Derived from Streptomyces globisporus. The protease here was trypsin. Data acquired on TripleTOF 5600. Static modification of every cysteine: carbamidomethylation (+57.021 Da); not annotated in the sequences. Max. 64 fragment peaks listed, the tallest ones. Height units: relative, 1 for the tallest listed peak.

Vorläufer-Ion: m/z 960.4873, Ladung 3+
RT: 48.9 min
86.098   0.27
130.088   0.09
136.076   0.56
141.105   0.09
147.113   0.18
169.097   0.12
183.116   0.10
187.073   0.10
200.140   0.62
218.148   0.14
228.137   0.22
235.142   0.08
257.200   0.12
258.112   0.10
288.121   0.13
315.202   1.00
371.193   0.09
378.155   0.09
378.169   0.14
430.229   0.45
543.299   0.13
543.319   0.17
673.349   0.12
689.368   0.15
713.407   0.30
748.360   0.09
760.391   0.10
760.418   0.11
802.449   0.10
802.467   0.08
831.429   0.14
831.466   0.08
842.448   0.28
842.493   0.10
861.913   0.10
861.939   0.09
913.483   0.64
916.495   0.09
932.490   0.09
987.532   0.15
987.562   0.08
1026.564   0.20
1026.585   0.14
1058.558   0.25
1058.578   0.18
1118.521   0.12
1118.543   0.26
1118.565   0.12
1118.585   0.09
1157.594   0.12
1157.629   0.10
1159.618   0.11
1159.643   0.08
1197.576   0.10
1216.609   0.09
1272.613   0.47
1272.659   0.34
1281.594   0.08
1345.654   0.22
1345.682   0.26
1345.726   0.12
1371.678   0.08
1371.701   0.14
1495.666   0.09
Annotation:
* 86.098 = imm(L/I)
* 130.088 = y1-NH3
* 136.076 = imm(Y)
* 147.113 = y1
* 169.097 = internal PA
* 200.140 = a2
* 218.148 = y2
* 228.137 = b2
* 315.202 = y3
* 371.193 = internal IAEG
* 430.229 = y4
* 543.319 = y5
* 673.349 = b14^2+
* 689.368 = b7
* 713.407 = y7
* 802.449 = b8
* 842.448 = y8
* 861.913 = b17^2+
* 913.483 = y9
* 916.495 = b9
* 987.532 = b10
* 1026.585 = y10
* 1058.578 = b11
* 1157.629 = y11
* 1159.618 = b12
* 1216.609 = b24-H2O^2+
* 1272.659 = y12
* 1345.682 = b14
* 1371.701 = y13
Peptide matches:
1. NLPIGHGLNAATGEYVDMIAEGILDPAK [99%]
Modifications: none; Monoisotopic mass: 2878.4535 Da; Mass error: -4.7 ppm; Share of listed intensity explained: 62%; Backbone bonds with an ion: 20 of 27; Protein's organism: Streptomyces globisporus; Measured neutral mass: 2878.440 Da; Residues the ladder does not order: N1-L2, P3-G7, G13-E14, G22-I23